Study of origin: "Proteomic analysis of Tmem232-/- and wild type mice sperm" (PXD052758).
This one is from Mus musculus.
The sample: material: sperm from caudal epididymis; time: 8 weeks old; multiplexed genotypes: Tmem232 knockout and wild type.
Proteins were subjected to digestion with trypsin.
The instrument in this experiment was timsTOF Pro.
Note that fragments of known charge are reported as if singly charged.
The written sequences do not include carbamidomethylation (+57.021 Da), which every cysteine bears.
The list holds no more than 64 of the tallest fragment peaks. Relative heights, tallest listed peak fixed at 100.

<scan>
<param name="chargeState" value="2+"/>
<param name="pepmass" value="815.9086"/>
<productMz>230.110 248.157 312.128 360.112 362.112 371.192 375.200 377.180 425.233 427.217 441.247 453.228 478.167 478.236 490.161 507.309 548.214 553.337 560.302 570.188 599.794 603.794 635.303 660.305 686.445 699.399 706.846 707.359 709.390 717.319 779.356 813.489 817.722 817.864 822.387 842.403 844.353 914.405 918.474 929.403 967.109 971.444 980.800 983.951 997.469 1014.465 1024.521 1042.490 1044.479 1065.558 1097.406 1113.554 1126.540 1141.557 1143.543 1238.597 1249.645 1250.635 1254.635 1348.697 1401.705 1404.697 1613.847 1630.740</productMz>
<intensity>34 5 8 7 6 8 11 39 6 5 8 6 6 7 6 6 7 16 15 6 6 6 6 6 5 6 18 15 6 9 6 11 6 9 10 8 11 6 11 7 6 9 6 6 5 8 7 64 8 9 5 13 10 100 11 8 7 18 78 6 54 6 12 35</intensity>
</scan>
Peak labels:
ion	m/z
y2 +PN	230.110
y3 +F	377.180
b5	553.337
b7 +EC	842.403
b8 +E	971.444
b9 +A	1042.490
b10 +V	1141.557
b11 +L	1254.635
b12 +F	1401.705
a10	1113.554
int. ECEA	490.161
Peptide candidates:
* KPVDIECEAVLFPN: confident
Mods: only the fixed ones
Elemental formula: C73H115N17O23S
Share of listed intensity explained: 48%
Cleavages seen: 7 of 13
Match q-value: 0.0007
Source protein: Mucin-2 (Muc5b, E9Q5I3)
Protein positions: 2723-2736
Cleavage: one end was not made by the enzyme
Order taken from the database: K1-I5, E6-C7, P13-N14